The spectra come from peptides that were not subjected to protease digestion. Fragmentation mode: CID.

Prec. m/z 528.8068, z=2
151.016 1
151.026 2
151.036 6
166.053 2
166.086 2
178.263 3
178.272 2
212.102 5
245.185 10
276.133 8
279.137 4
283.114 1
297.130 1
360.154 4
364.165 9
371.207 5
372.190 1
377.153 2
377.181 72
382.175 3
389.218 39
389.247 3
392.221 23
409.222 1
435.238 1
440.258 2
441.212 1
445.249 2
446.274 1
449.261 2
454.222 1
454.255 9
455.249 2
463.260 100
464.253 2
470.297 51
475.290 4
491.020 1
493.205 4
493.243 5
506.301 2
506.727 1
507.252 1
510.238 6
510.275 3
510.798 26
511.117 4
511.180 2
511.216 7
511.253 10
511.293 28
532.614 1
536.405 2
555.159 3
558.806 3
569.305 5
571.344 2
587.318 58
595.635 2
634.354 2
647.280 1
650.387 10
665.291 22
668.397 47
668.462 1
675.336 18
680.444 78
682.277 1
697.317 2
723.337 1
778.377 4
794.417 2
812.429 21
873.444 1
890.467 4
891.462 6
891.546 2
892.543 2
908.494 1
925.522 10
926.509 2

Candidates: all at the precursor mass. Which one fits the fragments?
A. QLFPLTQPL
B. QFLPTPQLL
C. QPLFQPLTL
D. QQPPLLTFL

B, QFLPTPQLL. How many b and y ions does each candidate match? 4 for A, 8 for B, 2 for C and 1 for D.

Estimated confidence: confident, 99%
Marked peaks:
y2 245.185
b2 276.133
b3-H2O 371.207
b3-NH3 372.190
b3 389.218
y4 470.297
b5-H2O 569.305
y5 571.344
b5 587.318
y6-H2O 650.387
y6 668.397
b7-H2O 794.417
b7 812.429
b8-NH3 908.494